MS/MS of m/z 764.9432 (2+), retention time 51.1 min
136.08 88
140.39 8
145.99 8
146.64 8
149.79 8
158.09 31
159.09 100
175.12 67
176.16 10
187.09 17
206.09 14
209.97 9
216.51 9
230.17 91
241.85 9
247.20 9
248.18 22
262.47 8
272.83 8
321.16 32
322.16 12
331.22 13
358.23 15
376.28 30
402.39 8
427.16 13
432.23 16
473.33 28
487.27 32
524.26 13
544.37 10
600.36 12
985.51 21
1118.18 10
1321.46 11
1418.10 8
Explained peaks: y1 376.28, y2 473.33, y3 544.37, b1 358.23, b2 487.27, b3 600.36, b6 985.51, whole tag 230.17
Ranked matches:
  [TMT6plex]-QEIEQQAPK[TMT6plex] - 99%
Modified residues: a TMT 6/10/11-plex tag on the N-terminus and a TMT 6/10/11-plex tag on K9 | Formula: C61[13C]8H115N15[15N]2O21 | Share of listed intensity explained: 30% | Bond coverage: 6 of 8 | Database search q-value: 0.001 | Source protein: Dystonin (Dst, Q91ZU6) | Neutral mass: 1527.872 Da | Residues whose order the peaks leave open: E4-Q6

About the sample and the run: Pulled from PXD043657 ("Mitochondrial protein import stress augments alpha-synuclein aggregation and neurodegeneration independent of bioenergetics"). Sampled organism(s): Mus musculus. Experimental condition: material: spinal cord, Triton X-100 insoluble fraction; extract: 0.5% Triton X-100 insoluble fraction. Proteins were digested with trypsin. Mass spectrometer used: Orbitrap Fusion Lumos.